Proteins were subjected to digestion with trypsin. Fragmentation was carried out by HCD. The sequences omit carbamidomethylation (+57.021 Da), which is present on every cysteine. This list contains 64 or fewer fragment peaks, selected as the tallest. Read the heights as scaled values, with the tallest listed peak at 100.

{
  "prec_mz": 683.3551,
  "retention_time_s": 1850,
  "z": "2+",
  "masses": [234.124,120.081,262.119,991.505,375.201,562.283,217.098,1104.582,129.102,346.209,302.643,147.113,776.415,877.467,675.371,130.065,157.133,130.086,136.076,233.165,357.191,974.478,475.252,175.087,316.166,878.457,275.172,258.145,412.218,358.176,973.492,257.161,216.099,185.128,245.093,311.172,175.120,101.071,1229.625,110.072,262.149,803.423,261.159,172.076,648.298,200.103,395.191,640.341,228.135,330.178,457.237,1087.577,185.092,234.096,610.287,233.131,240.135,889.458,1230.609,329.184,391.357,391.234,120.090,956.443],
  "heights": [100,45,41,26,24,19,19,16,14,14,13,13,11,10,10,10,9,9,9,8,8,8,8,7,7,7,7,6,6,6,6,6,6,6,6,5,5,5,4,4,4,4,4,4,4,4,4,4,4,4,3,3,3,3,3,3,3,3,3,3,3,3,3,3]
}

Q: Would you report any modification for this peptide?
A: None.

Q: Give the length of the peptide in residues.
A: Residues: 12.

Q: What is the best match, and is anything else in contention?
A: NFLNTTLSEAQK
Posterior probability: 99%

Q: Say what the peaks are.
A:
| m/z | ion |
|---|---|
| 147.113 | y1 +K |
| 275.172 | y2 +Q |
| 346.209 | y3 +A |
| 475.252 | y4 +E |
| 562.283 | y5 +S |
| 675.371 | y6 +L |
| 776.415 | y7 +T |
| 877.467 | y8 +T |
| 991.505 | y9 +N |
| 1104.582 | y10 +L |
| 262.119 | b2 +NF |
| 375.201 | b3 +L |
| 129.102 | y1-H2O |
| 130.086 | y1-NH3 |
| 257.161 | y2-H2O |
| 258.145 | y2-NH3 |
| 329.184 | y3-NH3 |
| 457.237 | y4-H2O |
| 973.492 | y9-H2O |
| 974.478 | y9-NH3 |
| 1087.577 | y10-NH3 |
| 245.093 | b2-NH3 |
| 357.191 | b3-H2O |
| 358.176 | b3-NH3 |
| 234.124 | a2 |
| 200.103 | internal AQ |
| 216.099 | internal NT |
| 228.135 | internal LN |
| 233.165 | internal FL-CO |
| 261.159 | internal FL |
| 101.071 | Q immonium |
| 120.081 | F immonium |

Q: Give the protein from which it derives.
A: Antigen 6 (Adama6, Q24901), residues 94 to 105; the same sequence is also encoded elsewhere (other genes: 2).

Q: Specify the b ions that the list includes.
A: b2 and b3.